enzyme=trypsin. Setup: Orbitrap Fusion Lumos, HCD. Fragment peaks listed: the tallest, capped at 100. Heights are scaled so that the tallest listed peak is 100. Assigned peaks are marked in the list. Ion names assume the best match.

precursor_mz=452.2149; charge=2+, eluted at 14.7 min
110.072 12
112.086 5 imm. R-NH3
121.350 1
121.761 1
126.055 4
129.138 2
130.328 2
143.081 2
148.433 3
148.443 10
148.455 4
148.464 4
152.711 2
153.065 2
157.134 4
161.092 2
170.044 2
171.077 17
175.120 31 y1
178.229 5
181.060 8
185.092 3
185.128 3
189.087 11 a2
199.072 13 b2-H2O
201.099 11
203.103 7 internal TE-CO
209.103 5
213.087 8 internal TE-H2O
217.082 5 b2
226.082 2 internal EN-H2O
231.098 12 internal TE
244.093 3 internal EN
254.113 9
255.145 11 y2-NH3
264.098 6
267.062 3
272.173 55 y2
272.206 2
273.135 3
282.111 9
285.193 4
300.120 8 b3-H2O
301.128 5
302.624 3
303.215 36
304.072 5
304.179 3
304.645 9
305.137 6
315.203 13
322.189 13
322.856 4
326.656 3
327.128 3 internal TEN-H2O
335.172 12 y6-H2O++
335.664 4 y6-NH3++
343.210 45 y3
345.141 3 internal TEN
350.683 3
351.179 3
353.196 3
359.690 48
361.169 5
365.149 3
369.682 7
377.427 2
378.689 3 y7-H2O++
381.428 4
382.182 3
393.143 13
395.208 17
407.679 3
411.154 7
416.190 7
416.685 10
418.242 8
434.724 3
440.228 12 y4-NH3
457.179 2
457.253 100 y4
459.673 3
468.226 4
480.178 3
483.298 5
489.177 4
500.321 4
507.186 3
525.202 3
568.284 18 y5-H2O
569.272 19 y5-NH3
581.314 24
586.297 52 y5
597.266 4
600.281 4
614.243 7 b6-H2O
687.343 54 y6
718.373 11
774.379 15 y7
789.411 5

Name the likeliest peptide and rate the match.
ESTENAPR, 0.99

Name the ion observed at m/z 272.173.
mz=272.173; ion=y2; description=the last 2 residues (PR), charge 1+

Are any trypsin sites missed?
No site was missed.

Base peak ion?
At m/z 457.253: y4, corresponding to the last 4 residues (NAPR), charge 1+.